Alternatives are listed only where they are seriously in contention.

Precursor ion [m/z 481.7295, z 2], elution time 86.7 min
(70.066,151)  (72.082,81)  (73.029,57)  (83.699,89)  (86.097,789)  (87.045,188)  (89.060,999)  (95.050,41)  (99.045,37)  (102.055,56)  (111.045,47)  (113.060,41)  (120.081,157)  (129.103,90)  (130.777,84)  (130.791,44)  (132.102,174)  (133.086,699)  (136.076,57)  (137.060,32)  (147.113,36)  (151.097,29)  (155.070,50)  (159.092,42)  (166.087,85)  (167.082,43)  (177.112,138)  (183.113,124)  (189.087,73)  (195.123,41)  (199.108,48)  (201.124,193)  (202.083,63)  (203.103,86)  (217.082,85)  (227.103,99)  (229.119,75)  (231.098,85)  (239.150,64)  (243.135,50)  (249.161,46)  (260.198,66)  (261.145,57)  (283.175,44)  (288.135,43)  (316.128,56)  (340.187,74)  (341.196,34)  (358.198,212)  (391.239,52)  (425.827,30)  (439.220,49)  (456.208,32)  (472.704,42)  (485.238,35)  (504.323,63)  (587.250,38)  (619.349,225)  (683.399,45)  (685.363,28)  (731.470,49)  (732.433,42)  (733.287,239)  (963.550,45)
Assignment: SELGSMPEL
Confidence: very strong, 99%
Bonds covered: 4 of 8
Source protein: Leucine--tRNA ligase, cytoplasmic (LARS1, Q9P2J5)
Observed mass: 961.444 Da
Order taken from the database: S1-E2, L3-M6
Annotated peaks:
70.07: immonium P
86.10: immonium L/I
102.06: immonium E
132.10: y1
189.09: a2
217.08: b2
243.14: y2-H2O
261.15: y2
340.19: y3-H2O
358.20: y3
456.21: b5-H2O
587.25: b6-H2O

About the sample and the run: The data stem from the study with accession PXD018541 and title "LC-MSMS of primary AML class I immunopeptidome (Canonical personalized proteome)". The sample analysed here came from Homo sapiens. Sample conditions: material: xenograft tumor from NSG mouse; clinical group: acute myeloid leukemia; extract: MHC class I peptides. The analysis was done without digesting the sample with a protease. Source instrument: Q Exactive HF.